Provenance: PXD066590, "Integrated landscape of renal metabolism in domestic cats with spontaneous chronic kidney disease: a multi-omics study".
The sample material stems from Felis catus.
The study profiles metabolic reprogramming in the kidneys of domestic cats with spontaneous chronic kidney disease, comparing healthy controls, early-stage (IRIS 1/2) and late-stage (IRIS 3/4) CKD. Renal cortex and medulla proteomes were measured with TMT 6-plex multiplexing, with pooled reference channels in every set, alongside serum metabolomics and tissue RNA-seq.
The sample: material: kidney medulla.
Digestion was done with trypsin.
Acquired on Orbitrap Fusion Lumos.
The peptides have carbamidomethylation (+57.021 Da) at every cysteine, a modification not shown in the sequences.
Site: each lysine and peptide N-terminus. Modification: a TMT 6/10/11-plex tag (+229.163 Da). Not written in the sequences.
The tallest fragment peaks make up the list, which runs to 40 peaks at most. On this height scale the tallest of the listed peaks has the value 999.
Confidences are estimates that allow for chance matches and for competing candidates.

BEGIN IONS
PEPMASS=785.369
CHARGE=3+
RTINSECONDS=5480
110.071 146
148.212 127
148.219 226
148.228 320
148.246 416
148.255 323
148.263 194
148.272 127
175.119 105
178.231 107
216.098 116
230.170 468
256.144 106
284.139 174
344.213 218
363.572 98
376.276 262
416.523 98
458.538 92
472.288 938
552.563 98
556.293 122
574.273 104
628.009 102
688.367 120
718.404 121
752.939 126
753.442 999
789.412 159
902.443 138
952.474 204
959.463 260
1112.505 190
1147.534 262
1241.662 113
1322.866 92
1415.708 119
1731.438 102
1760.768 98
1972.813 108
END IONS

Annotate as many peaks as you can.
175.119: y1, 472.288: y4, 688.367: y6, 789.412: y7, 952.474: y8, 1112.505: y9, 344.213: b1, 556.293: b3, 902.443: b7, 959.463: b8, 230.170: cleaved tag

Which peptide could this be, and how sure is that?
NPDGSTTGPWCYTTDPTVR
Probability: 99%

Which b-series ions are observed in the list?
b1, b3, b7 and b8.